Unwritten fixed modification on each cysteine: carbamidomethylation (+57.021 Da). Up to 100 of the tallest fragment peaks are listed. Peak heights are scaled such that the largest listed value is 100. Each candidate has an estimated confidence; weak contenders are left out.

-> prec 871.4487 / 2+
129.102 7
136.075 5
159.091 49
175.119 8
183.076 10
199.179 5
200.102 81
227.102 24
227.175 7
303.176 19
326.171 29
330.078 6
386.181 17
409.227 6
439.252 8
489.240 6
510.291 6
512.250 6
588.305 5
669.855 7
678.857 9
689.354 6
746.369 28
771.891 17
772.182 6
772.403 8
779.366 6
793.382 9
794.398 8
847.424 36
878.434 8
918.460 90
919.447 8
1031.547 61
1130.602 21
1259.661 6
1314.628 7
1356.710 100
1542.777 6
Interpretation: AQWPEVIATGTVADAGR (near certain, 99%)
PTMs: none
Chemical formula: C76H120N22O25
Monoisotopic mass: 1740.8795 Da
Precursor error: +1.9 ppm
Explained intensity: 88%
Bonds covered: 13 of 16
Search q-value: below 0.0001
Species: Amycolatopsis mediterranei
Neutral mass: 1740.883 Da
Stretches of unproven order: A1-Q2, A13-D14, A15-G16
Fragment assignments: 159.091 -> immonium W; 175.119 -> y1; 183.076 -> b2-NH3; 200.102 -> b2; 227.102 -> internal-PE; 303.176 -> y3; 326.171 -> internal-PEV; 386.181 -> b3; 439.252 -> internal-PEVI; 489.240 -> y5; 510.291 -> internal-PEVIA; 512.250 -> internal-WPEV; 588.305 -> y6; 669.855 -> y14-H2O^2; 678.857 -> y14^2; 689.354 -> y7; 746.369 -> y8; 771.891 -> y15^2; 847.424 -> y9; 878.434 -> b8-NH3; 918.460 -> y10; 1031.547 -> y11; 1130.602 -> y12; 1259.661 -> y13; 1356.710 -> y14; 1542.777 -> y15

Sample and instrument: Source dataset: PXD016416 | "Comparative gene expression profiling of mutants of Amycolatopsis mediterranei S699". This one is from Amycolatopsis mediterranei S699. Cells lysed in SDS/DTT buffer with heat-freeze cycles and bead beating, acetone/TCA precipitation, trypsin digestion (in-solution or in-gel), nanoLC C18 reversed-phase with data-dependent MS/MS on an Orbitrap. Conditions of this sample: material: cells. The digest was prepared with trypsin. Tandem mass spectra were obtained on Q Exactive.